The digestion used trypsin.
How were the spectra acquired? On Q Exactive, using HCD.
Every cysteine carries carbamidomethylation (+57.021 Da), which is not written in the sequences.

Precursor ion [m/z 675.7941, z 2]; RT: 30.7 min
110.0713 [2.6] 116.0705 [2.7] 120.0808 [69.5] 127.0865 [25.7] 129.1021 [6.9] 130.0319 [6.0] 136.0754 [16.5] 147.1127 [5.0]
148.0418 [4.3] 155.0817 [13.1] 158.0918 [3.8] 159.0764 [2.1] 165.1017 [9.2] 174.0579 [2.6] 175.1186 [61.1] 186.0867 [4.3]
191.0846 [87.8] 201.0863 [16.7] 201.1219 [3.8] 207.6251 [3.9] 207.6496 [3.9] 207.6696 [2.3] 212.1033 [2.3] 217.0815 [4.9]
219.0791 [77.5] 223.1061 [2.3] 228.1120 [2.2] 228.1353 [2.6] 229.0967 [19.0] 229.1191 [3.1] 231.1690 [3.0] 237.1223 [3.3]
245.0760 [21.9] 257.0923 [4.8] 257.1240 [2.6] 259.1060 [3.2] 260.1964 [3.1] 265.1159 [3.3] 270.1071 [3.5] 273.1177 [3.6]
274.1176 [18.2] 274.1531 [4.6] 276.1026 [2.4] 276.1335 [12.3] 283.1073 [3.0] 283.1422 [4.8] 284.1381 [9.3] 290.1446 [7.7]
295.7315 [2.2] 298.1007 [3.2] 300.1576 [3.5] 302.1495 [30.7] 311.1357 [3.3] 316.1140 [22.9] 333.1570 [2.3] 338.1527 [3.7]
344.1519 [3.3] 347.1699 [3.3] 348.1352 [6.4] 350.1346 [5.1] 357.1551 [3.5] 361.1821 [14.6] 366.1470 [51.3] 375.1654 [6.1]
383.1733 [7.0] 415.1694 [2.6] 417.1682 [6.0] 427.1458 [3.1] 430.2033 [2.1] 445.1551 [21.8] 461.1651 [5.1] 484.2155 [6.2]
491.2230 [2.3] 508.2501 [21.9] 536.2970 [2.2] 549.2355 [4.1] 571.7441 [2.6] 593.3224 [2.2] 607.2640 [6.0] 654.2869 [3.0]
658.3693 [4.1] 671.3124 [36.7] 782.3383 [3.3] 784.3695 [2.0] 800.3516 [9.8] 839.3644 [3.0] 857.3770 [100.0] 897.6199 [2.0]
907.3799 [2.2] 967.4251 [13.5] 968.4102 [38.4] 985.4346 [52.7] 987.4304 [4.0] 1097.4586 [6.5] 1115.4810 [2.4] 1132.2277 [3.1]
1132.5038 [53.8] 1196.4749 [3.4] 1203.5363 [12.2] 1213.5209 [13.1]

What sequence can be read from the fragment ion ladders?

Charge 2+ and m/z 675.7941 put the neutral mass of the precursor at 1349.574 Da.

y ions: C-terminus first, starting mass water plus a proton (19.018):
y1 175.1186: +156.1008 = R
y2 290.1446: +115.0260 = D
y3 361.1821: +71.0375 = A
y4 508.2501: +147.0680 = F
y5 671.3124: +163.0623 = Y
y6 800.3516: +129.0392 = E
y7 857.3770: +57.0254 = G
y8 985.4346: +128.0576 = Q
y9 1132.5038: +147.0692 = F
y10 1203.5363: +71.0325 = A
Spacing between the final y ion and MH+: 147.04 = M(+15.99)

b ladder from the N-terminus, baseline proton = 1.007:
b2 219.0791: +218.0718 = a gap that fits A + M(+15.99), or M + S (order open)
b3 366.1470: +147.0679 = F

The peptide that matches is M[+15.9949]AFQGEYFADR, with a calculated mass of 1349.571 Da.

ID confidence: 99%
Fragment annotation: Imm-F 120.0808, Imm-Y 136.0754, b2-CH4SO 155.0817, y1-NH3 158.0918, y1 175.1186, internal QG 186.0867, a2 191.0846, b2 219.0791, y2-NH3 273.1177, internal FQ 276.1335, internal YF-CO 283.1422, y2 290.1446, b3-CH4SO 302.1495, internal YF 311.1357, internal FQG 333.1570, a3 338.1527, y3-NH3 344.1519, internal AFQ 347.1699, b3-H2O 348.1352, internal GEY 350.1346, y3 361.1821, b3 366.1470, y8-H2O 2+ 484.2155, y4-NH3 491.2230, y4 508.2501, y5-NH3 654.2869, y5 671.3124, y6-H2O 782.3383, y6 800.3516, y7-H2O 839.3644, y7 857.3770, y8-H2O 967.4251, y8-NH3 968.4102, y8 985.4346, y9-NH3 1115.4810, y9 1132.5038, y10 1203.5363